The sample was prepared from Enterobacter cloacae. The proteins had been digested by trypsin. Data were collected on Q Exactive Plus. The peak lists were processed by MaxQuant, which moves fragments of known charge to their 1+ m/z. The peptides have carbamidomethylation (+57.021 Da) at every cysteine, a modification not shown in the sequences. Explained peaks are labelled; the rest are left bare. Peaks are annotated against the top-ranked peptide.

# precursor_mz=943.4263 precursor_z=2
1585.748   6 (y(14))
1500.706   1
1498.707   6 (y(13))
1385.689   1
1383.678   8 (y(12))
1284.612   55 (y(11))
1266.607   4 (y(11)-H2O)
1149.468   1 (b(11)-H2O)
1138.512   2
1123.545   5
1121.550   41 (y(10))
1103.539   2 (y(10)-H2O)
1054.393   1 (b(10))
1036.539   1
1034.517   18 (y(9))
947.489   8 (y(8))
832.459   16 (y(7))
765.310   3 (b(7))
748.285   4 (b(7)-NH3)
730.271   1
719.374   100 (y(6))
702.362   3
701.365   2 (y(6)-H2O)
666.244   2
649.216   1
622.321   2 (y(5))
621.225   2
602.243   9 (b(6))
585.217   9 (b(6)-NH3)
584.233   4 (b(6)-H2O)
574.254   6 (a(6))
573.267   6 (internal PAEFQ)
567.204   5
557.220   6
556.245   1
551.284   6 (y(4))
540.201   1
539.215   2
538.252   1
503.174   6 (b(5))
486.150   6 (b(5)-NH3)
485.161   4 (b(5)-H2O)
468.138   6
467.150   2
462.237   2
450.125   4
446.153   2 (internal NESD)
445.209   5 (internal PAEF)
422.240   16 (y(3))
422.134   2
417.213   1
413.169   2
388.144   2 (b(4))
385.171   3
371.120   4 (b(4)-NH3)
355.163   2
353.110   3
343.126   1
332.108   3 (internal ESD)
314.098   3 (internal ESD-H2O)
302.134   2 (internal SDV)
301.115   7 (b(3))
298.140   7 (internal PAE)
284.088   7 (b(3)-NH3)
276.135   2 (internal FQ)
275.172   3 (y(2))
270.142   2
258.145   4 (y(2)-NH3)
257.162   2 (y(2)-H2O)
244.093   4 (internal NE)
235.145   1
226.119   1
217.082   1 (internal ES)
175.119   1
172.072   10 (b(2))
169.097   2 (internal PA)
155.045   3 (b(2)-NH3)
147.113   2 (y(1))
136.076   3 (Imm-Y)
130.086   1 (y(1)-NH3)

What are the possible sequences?
GNESDVYSSDIPAEFQK 99%

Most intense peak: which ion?
m/z 719.374 is labelled y(6), which refers to the last 6 residues (PAEFQK), charge 1+.

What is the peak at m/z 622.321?
Ion y(5) is the peak at m/z 622.321: the last 5 residues (AEFQK), charge 1+.

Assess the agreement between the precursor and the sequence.
The calculated m/z is 943.4262, so the error is +0.2 ppm.

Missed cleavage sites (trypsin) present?
None were missed.